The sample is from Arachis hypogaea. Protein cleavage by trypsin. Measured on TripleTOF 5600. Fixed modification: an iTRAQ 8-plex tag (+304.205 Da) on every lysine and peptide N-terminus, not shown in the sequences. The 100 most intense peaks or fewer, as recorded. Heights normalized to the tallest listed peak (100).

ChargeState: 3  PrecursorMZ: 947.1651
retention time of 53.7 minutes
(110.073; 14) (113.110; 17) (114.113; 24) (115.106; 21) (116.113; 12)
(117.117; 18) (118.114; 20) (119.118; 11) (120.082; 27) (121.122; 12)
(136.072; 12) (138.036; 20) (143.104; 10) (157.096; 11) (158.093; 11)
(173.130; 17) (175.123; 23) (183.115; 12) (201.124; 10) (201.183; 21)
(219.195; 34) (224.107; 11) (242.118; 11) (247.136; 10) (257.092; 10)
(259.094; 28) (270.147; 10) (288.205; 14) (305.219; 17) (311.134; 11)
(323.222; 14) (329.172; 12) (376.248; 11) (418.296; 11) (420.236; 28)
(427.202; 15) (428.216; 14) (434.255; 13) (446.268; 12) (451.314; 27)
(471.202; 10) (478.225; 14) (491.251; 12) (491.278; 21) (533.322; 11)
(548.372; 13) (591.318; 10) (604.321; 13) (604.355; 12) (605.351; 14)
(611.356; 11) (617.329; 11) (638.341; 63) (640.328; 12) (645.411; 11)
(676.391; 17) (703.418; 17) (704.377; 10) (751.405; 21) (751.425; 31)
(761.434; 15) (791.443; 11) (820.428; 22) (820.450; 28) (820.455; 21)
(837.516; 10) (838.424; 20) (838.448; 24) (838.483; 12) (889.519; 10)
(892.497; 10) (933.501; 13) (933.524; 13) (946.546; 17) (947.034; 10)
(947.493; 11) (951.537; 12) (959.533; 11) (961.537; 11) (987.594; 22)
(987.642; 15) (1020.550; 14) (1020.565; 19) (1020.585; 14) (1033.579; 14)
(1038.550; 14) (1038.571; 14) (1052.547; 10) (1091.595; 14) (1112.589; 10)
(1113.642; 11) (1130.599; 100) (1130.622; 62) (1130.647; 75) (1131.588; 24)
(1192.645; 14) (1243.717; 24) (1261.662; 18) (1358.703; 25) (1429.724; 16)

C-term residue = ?
That is arginine (R).

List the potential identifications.
  DAFISLSATSLADLPSGSVVGTASLR (very high)

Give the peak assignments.
288.205 -> y_2 | 446.268 -> y_4 | 703.418 -> y_7 | 889.519 -> y_9 | 1033.579 -> y_11 | 1130.622 -> y_12 | 1243.717 -> y_13 | 1358.703 -> y_14 | 420.236 -> b_1 | 491.278 -> b_2 | 638.341 -> b_3 | 751.425 -> b_4 | 838.448 -> b_5 | 951.537 -> b_6 | 1038.571 -> b_7 | 158.093 -> y_1-NH3 | 1112.589 -> y_12-H2O | 892.497 -> y_19-H2O 2+ | 820.450 -> b_5-H2O | 933.524 -> b_6-H2O | 1020.565 -> b_7-H2O | 1091.595 -> b_8-H2O | 1192.645 -> b_9-H2O | 113.110 -> tag reporter | 114.113 -> tag reporter | 115.106 -> tag reporter | 116.113 -> tag reporter | 117.117 -> tag reporter | 118.114 -> tag reporter | 119.118 -> tag reporter | 121.122 -> tag reporter